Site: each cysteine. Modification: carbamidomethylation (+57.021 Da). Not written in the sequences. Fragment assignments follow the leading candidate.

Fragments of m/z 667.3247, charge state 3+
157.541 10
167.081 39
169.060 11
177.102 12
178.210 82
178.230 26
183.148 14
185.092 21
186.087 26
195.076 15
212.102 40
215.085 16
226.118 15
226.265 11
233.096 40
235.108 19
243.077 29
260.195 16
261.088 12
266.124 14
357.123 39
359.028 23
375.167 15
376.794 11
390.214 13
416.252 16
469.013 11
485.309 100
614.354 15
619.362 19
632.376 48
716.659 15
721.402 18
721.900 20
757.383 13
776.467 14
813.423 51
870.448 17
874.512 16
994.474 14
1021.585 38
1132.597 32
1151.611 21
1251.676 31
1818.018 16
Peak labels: 212.102 NP internal | 226.118 PQ internal | 233.096 a2 | 243.077 b2-H2O | 260.195 y2 | 261.088 b2 | 357.123 b3-H2O | 375.167 PNY internal | 390.214 FK(gg) internal | 485.309 y4 | 632.376 y5 | 813.423 y12^2+ | 870.448 y13^2+ | 874.512 y6 | 1021.585 y7 | 1251.676 y9
Hits:
* EMNPNYTEFK(gg)FPQIK	secure
PTMs: a diglycine remnant of ubiquitin on K10; Theoretical neutral mass: 1998.9509 Da; Precursor mass error: +0.7 ppm; Backbone bonds with an ion: 8 of 14; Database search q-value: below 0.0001

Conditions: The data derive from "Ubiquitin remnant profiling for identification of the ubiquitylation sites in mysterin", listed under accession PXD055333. Species: Homo sapiens. The sample: strain: HEK293T; material: cells; genotype: mysterin wild type overexpression; extract: K-ε-GG ubiquitin remnant peptide enrichment. Proteins were cut into peptides with trypsin. Measured on Orbitrap Fusion Lumos (HCD).